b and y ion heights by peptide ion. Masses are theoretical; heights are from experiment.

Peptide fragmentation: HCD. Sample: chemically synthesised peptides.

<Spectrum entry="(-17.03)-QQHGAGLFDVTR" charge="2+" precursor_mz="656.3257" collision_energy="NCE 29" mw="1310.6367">
<mz>175.119 240.098 276.167 375.235 377.157 434.178 490.262 505.215 536.780 562.237 569.270 637.330 675.321 750.414 807.436 822.389 878.473 935.495 937.416 1036.485 1072.553 1137.532</mz>
<rel>12 3 9 33 53 44 13 42 100 18 2 31 16 12 66 6 32 88 18 5 6 2</rel>
<ann>"y1" "b2" "y2" "y3" "b3" "b4" "y4" "b5" "y10^2+" "b6" "b11^2+" "y5" "b7" "y6" "y7" "b8" "y8" "y9" "b9" "b10" "y10" "b11"</ann>
</Spectrum>

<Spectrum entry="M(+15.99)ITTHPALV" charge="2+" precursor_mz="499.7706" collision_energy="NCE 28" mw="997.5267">
<mz>118.086 231.170 261.127 300.644 302.207 349.171 362.174 384.689 399.260 441.231 463.222 600.281 637.367 738.414 768.371 851.499 881.455</mz>
<rel>28 32 29 3 2 4 11 67 51 25 4 25 13 100 37 13 25</rel>
<ann>"y1" "y2" "b2" "b5^2+" "y3" "b6^2+" "b3" "b7^2+" "y4" "b8^2+" "b4" "b5" "y6" "y7" "b7" "y8" "b8"</ann>
</Spectrum>

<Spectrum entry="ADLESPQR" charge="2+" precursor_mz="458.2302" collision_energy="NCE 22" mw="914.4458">
<mz>175.119 187.071 244.135 300.155 303.178 365.198 400.230 422.712 429.198 487.262 516.230 616.305 729.389 844.416</mz>
<rel>4 22 2 28 1 42 34 5 16 100 6 69 31 5</rel>
<ann>"y1" "b2" "y4^2+" "b3" "y2" "y6^2+" "y3" "y7^2+" "b4" "y4" "b5" "y5" "y6" "y7"</ann>
</Spectrum>